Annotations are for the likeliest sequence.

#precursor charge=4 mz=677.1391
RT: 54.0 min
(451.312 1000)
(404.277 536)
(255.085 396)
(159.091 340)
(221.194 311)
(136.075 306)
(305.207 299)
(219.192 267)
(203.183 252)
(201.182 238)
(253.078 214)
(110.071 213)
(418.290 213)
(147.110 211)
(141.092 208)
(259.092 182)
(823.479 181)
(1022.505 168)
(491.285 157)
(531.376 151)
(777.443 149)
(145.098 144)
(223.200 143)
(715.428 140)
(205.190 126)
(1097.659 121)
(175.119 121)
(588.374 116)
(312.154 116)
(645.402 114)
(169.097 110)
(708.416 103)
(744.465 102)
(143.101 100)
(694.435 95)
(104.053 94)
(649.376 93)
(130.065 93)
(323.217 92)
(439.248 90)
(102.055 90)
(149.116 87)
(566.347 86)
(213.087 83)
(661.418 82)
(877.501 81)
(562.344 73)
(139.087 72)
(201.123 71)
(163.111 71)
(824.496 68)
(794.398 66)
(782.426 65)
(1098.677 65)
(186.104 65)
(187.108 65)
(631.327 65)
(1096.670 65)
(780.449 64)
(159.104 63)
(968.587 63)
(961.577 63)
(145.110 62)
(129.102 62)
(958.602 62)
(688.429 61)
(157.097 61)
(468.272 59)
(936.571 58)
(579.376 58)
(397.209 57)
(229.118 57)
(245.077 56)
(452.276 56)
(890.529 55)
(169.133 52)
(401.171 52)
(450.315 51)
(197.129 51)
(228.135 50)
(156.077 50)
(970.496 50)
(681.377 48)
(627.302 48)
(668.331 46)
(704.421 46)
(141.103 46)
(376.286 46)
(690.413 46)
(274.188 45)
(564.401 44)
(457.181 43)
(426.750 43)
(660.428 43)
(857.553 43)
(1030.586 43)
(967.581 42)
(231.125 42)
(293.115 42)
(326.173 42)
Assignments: y1 +K(itraq8) = 451.31 | y2 +H = 588.37 | y3 +G = 645.40 | y4 +V = 744.47 | y5 +I = 857.55 | y6 +T = 958.60 | b1 +(itraq8)-V = 404.28 | b4 +PVD = 715.43 | b7 +VTD = 1030.59 | a1 = 376.29 | int(PVD) = 312.15 | int(YLTI) = 491.29 | H immonium = 110.07 | Y immonium = 136.08
Rank 1: (itraq8)-VPVDVTDLNVDYLTIVGHK(itraq8)
Conf.: 0.99
Close rivals: none in contention
Molecular formula: C109[13C]14H201N29[15N]2O36 | Theoretical neutral mass: 2704.5261 Da | Precursor mass error: +0.4 ppm | Matched intensity: 26% | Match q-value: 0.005 | Protein: Selenocysteine lyase (C7M84_001759, A0A423TSV2) | Protein's organism: Penaeus vannamei | Neutral mass: 2704.527 Da

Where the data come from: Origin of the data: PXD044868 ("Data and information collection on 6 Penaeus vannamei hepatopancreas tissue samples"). Sample from Penaeus vannamei. The sample was digested using trypsin. The instrument used was Q Exactive HF.